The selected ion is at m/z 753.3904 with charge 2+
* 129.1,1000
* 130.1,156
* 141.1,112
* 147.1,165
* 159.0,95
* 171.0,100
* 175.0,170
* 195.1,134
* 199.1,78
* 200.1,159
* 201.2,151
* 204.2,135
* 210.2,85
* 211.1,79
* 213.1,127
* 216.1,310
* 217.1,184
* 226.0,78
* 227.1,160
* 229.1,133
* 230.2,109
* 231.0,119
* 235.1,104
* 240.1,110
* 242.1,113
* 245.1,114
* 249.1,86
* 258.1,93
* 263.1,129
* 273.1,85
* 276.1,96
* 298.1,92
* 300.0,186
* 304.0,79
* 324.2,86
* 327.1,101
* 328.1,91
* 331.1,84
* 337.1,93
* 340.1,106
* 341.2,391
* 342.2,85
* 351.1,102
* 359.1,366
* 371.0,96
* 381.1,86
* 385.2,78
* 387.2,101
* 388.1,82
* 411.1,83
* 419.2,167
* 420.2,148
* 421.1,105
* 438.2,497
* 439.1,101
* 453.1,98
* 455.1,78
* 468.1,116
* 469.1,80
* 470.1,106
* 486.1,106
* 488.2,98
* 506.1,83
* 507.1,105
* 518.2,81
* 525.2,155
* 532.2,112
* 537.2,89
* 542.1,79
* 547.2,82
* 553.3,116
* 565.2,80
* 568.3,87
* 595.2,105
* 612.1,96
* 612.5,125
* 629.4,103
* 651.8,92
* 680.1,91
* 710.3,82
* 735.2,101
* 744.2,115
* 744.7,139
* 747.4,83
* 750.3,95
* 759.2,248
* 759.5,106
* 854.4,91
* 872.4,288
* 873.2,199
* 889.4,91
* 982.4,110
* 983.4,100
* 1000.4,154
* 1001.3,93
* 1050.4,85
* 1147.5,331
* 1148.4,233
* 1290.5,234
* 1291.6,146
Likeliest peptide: SKE(+14.02)FQLFSSPHGK
Chance of being right: 0.90
PTMs: methylation on E3; Elemental formula: C69H104N18O20; Calculated mass: 1504.7674 Da; Explained intensity: 44%; Protein match: Serotransferrin (TF, P02787); Taxon: Homo sapiens; Measured neutral mass: 1504.766 Da
Explained peaks: 147.1 y1, 204.2 y2, 341.2 y3, 438.2 y4, 525.2 y5, 612.1 y6, 759.2 y7, 872.4 y8, 1000.4 y9, 1147.5 y10, 1290.5 y11, 216.1 b2, 359.1 b3, 506.1 b4, 747.4 b6, 129.1 y1-H2O, 595.2 y6-NH3, 854.4 y8-H2O, 565.2 y10-H2O++, 199.1 b2-NH3, 488.2 b4-H2O, 331.1 a3, 744.2 prec-H2O++, 439.1 y4 13C, 873.2 y8 13C, 1001.3 y9 13C, 1148.4 y10 13C, 1291.6 y11 13C

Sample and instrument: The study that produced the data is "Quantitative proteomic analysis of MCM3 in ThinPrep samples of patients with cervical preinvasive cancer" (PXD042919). Material from Homo sapiens was analysed. Sample conditions: material: cervical cytology cells (ThinPrep liquid-based sample); method: Orbitrap Fusion Lumos, DDA. Proteolysis: trypsin. Fragment masses are of low resolution, good to about 0.5 m/z.